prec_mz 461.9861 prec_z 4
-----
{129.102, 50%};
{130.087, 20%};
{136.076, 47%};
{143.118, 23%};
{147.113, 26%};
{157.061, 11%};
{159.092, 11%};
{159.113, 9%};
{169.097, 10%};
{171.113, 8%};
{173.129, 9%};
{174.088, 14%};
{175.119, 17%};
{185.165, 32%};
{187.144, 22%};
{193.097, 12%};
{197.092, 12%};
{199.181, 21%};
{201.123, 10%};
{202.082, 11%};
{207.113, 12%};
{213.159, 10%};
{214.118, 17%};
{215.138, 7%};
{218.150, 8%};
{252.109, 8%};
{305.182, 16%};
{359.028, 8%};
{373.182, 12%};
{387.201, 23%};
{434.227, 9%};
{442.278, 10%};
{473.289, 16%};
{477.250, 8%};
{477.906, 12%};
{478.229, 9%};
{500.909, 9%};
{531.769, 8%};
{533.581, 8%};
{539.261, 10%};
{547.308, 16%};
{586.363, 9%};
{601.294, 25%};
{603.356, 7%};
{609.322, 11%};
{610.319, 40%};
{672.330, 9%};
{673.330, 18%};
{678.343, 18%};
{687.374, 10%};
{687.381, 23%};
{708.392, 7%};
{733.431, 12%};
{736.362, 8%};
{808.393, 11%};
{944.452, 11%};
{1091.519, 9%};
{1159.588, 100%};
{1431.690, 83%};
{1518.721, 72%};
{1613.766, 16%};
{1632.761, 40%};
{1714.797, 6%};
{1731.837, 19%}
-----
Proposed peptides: {"LSSELNHVQEVLEGYK": "50%", "something unlisted": "50%"}
Precursor neutral mass: 1843.915 Da
What each peak is: y1-H2O+ (129.102); y1-NH3+ (130.087); immonium Y (136.076); y1+ (147.113); a2+ (173.129); b2+ (201.123); y4-H2O+ (478.229); y5+ (609.322); y6+ (708.392)

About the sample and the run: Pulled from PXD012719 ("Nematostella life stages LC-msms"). Sample from Nematostella vectensis. The peptides result from digestion with trypsin. Data acquired on Q Exactive. Fragment m/z values are singly charged equivalents where a charge could be assigned, and as recorded otherwise.